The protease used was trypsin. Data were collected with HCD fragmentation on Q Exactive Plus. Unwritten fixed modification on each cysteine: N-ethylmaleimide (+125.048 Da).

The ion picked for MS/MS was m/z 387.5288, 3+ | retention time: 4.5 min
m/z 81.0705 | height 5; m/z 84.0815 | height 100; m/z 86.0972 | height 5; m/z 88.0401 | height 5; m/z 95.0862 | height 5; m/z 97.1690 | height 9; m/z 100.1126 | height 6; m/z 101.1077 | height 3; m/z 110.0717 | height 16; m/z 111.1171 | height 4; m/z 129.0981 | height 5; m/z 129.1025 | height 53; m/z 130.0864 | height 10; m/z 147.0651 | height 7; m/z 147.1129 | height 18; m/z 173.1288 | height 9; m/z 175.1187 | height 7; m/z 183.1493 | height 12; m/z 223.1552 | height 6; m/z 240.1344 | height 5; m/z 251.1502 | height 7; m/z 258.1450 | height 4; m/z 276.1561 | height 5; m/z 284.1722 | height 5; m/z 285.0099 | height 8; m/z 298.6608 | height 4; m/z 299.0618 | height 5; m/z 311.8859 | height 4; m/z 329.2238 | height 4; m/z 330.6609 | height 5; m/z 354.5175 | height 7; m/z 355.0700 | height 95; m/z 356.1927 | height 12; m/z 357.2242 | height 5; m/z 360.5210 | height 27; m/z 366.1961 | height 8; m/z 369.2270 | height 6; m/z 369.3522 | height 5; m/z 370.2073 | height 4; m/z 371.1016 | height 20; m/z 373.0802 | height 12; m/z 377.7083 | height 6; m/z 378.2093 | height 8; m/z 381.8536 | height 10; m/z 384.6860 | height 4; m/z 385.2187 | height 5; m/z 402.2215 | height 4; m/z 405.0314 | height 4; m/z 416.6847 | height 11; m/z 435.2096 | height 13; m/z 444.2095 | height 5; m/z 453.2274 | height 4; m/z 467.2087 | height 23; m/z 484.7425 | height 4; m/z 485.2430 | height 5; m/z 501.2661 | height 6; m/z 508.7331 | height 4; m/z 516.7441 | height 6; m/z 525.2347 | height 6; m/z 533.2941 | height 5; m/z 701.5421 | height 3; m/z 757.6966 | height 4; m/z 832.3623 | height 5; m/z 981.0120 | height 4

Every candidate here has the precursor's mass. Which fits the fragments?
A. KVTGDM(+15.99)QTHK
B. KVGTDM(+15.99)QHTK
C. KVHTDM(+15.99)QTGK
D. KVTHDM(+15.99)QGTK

Candidate A.

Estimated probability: 0.99
Marked peaks: 84.0815 = imm K-NH3 | 88.0401 = imm D | 101.1077 = a1 | 110.0717 = imm H | 129.1025 = y1-H2O | 130.0864 = y1-NH3 | 147.1129 = y1 | 284.1722 = y2 | 298.6608 = y5-CH4SO++ | 330.6609 = y5++ | 366.1961 = parent-CH4SO+++ | 381.8536 = parent-NH3+++ | 384.6860 = y7-CH4SO++ | 385.2187 = y3 | 416.6847 = y7++ | 435.2096 = y8-CH4SO++ | 467.2087 = y8++ | 484.7425 = y9-CH4SO++ | 485.2430 = y9-CH4SO++ isotope | 501.2661 = b5 | 516.7441 = y9++ | 832.3623 = y7